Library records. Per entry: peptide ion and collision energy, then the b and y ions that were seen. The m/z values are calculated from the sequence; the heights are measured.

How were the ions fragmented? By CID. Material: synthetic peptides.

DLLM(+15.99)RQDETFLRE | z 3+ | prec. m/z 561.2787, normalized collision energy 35
229.118 16 b2
282.661 3 y4²⁺
304.162 8 y2
333.184 7 y5²⁺
342.202 7 b3
387.202 4 b6²⁺
417.246 27 y3
444.716 26 b7²⁺
455.219 3 y7²⁺
489.238 14 b4
509.237 34 b8²⁺
519.249 5 y8²⁺
597.299 16 y9²⁺
633.295 14 b10²⁺
645.339 3 b5
665.362 36 y5
670.817 53 y10²⁺
689.837 5 b11²⁺
727.359 100 y11²⁺
767.888 19 b12²⁺
773.397 4 b6
783.901 4 y12²⁺
794.404 9 y6
888.424 4 b7
909.431 8 y7
1017.467 3 b8

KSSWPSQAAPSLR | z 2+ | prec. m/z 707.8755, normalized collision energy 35
436.717 1 b8²⁺
463.756 6 y9²⁺
472.288 23 y4
489.246 9 b4
543.325 10 y5
556.796 4 y10²⁺
600.312 2 y11²⁺
614.362 11 y6
643.828 6 y12²⁺
673.330 3 b6
742.421 5 y7
801.389 3 b7
829.453 9 y8
872.426 4 b8
926.505 100 y9
943.463 10 b9
1112.585 8 y10
1199.617 10 y11
1240.632 3 b12
1286.649 15 y12

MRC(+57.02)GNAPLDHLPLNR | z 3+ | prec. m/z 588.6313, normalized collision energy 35
253.104 2 b4²⁺
288.149 1 b2
289.162 1 y2
345.644 1 b6²⁺
375.224 9 y6²⁺
394.171 3 b7²⁺
402.246 3 y3
432.738 4 y7²⁺
448.180 1 b3
450.713 1 b8²⁺
489.280 2 y8²⁺
499.299 100 y4
508.226 3 b9²⁺
537.806 9 y9²⁺
573.325 5 y10²⁺
576.755 64 b10²⁺
612.383 23 y5
619.244 31 b5
633.298 56 b11²⁺
658.857 3 y12²⁺
681.824 5 b12²⁺
690.281 15 b6
738.872 6 y13²⁺
749.442 10 y6
787.334 1 b7
795.387 8 b14²⁺
816.923 2 y14²⁺
864.469 6 y7
900.418 6 b8
977.553 3 y8
1015.445 18 b9
1074.605 2 y9
1152.504 1 b10

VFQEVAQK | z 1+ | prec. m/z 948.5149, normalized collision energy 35
275.171 4 y2
346.208 53 y3
375.203 25 b3
445.277 66 y4
504.245 96 b4
574.320 34 y5
603.314 72 b5
674.351 100 b6
702.378 30 y6
802.409 54 b7
849.446 12 y7

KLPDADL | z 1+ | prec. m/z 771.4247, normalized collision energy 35
454.266 9 b4
525.303 5 b5
530.246 100 y5
640.330 19 b6
643.330 23 y6

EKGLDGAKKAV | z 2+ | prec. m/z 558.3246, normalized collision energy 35
189.123 5 y2
258.145 5 b2
315.166 2 b3
317.218 17 y3
336.172 1 b7²⁺
400.219 3 b8²⁺
401.245 2 y8²⁺
428.250 6 b4
429.756 8 y9²⁺
445.313 7 y4
464.267 26 b9²⁺
493.803 46 y10²⁺
499.785 100 b10²⁺
516.350 4 y5
543.277 27 b5
573.372 41 y6
671.336 4 b7
688.399 21 y7
799.431 14 b8
801.483 5 y8
858.504 43 y9
927.526 10 b9
986.599 1 y10
998.563 1 b10

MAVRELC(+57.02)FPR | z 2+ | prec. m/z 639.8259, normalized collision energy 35
203.085 11 b2
272.172 26 y2
302.153 8 b3
350.694 2 b6²⁺
419.240 23 y3
430.710 7 b7²⁺
458.254 46 b4
489.253 10 y7²⁺
538.787 17 y8²⁺
552.770 6 b9²⁺
574.306 14 y9²⁺
579.271 45 y4
587.297 31 b5
692.355 78 y5
700.381 20 b6
821.397 95 y6
860.412 39 b7
977.499 1 y7
1007.480 100 b8
1076.567 2 y8
1104.533 16 b9

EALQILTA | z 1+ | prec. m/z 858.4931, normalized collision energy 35
314.171 6 b3
417.271 1 y4
442.230 11 b4
545.329 5 y5
555.314 65 b5
658.413 5 y6
668.398 100 b6
769.445 89 b7

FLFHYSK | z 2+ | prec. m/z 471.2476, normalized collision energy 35
147.113 1 y1
234.145 7 y2
261.160 19 b2
341.171 11 y5²⁺
397.208 17 y3
398.195 4 b6²⁺
408.228 2 b3
534.267 15 y4
545.287 5 b4
681.336 100 y5
708.350 4 b5
794.420 7 y6
795.382 9 b6

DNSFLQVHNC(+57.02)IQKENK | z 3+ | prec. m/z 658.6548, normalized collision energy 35
195.603 2 y3²⁺
230.077 7 b2
261.156 5 y2
317.109 4 b3
390.198 1 y3
460.237 1 y7²⁺
464.178 2 b4
517.258 6 y8²⁺
518.293 3 y4
577.262 7 b5
585.788 22 y9²⁺
608.264 3 b10²⁺
635.322 26 y10²⁺
646.352 6 y5
699.351 35 y11²⁺
705.320 2 b6
728.836 2 b12²⁺
755.893 85 y12²⁺
759.436 2 y6
804.389 2 b7
829.428 80 y13²⁺
857.404 15 b14²⁺
872.944 100 y14²⁺
914.426 11 b15²⁺
919.467 1 y7
929.965 1 y15²⁺
941.448 2 b8
1170.568 2 y9

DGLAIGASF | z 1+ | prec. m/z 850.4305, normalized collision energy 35
253.118 2 y2
286.140 9 b3
357.177 30 b4
381.177 3 y4
470.261 43 b5
494.261 45 y5
527.282 15 b6
565.298 19 y6
598.320 90 b7
678.382 3 y7
685.352 100 b8
735.404 1 y8

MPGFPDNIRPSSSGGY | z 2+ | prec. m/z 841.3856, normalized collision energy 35
286.122 3 b3
405.691 17 y8²⁺
433.190 11 b4
625.294 17 y12²⁺
645.270 4 b6
654.273 14 y7
693.827 3 b13²⁺
698.828 5 y13²⁺
722.338 2 b14²⁺
727.339 3 y14²⁺
750.849 4 b15²⁺
759.313 2 b7
775.865 50 y15²⁺
810.374 13 y8
872.397 2 b8
923.458 4 y9
1028.498 12 b9
1037.501 14 y10
1152.528 4 y11
1249.581 100 y12
1396.649 3 y13
1453.671 7 y14
1550.723 2 y15